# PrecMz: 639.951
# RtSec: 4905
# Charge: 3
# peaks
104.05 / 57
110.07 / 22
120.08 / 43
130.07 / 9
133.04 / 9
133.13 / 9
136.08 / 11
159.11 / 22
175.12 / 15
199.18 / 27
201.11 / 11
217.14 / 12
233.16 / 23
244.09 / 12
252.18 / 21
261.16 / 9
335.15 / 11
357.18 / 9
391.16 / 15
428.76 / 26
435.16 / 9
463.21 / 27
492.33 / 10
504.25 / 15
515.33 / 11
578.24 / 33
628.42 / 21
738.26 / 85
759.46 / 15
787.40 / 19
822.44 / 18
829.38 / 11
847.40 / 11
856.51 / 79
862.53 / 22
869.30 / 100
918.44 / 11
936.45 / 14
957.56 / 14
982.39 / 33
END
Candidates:
#1 IFGGELTSMIMC(+57.02)DQC(+57.02)R: 0.99
PTMs: carbamidomethylation on C12 and carbamidomethylation on C15
Molecular formula: C78H128N22O26S4
Backbone bonds with an ion: 9 of 15
Taxon: Homo sapiens
Neutral mass: 1916.831 Da
Order not fixed by the main ion series: I1-F2, G3-E5, L6-M9
Fragment matches: y1+ 175.12, y2+ 335.15, y3+ 463.21, y4+ 578.24, y5+ 738.26, y6+ 869.30, y6++ 435.16, y7+ 982.39, b2+ 261.16, b5+ 504.25, b9+ 936.45, b8-H2O+ 787.40, b9-H2O+ 918.44, a2+ 233.16, int. DQ 244.09, int. GGEL 357.18, immonium M 104.05, immonium F 120.08, immonium C(cam) 133.04
Probable co-eluting peptide: SVGM(+15.99)IAGGTGITPMLQVIR (3+, m/z 639.68): b4+ 391.16, y4+ 515.33, y5+ 628.42, y6+ 759.46, b10+ 847.40, y7+ 856.51

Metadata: The sample was prepared from Homo sapiens. Proteins were proteolysed with trypsin. Fragmentation = HCD.